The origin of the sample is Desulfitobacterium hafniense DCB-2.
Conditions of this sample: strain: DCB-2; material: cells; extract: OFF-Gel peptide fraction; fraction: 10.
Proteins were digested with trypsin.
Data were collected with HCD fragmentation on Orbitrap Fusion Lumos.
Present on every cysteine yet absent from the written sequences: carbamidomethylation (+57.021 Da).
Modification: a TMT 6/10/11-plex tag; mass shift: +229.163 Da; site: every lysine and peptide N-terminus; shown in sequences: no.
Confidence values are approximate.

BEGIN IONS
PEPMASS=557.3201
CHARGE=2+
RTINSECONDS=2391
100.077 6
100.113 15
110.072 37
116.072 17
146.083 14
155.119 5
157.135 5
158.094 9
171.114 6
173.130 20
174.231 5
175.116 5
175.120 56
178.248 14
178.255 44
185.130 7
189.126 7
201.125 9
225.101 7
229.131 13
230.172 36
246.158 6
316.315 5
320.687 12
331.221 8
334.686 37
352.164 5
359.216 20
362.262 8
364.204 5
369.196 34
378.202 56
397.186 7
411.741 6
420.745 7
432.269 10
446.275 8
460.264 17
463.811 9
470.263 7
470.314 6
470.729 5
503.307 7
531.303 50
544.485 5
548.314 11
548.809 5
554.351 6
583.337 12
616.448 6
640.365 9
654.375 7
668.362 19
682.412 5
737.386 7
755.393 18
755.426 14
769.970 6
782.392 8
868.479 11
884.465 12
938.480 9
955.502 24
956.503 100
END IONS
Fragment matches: 110.07 is imm(H), 157.14 is internal-IA-CO, 158.09 is y1-NH3, 173.13 is internal-SI-CO, 175.12 is y1, 185.13 is internal-IA, 201.13 is internal-SI, 225.10 is internal-HS, 229.13 is y2-NH3, 230.17 is tag ion, 246.16 is y2, 331.22 is a1, 334.69 is b4^2+, 359.22 is b1, 369.20 is b5-H2O^2+, 378.20 is b5^2+, 397.19 is internal-TAHS, 432.27 is a2, 446.28 is y4, 460.26 is b2, 470.26 is b7^2+, 503.31 is a3, 531.30 is b3, 548.31 is precursor-H2O^2+, 548.81 is precursor-NH3^2+, 583.34 is y5, 640.37 is a4, 654.38 is y6, 668.36 is b4, 737.39 is b5-H2O, 755.39 is b5, 755.43 is y7, 868.48 is b6
Proposed sequence: ETAHSIAR - 99%
PTMs: only the fixed ones | Molecular formula: C44[13C]4H81N14[15N]O15 | Intensity explained: 60% | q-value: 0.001 | Protein match: FMN-binding domain protein (Dhaf_2622, B8FVD9) | Measured neutral mass: 1112.626 Da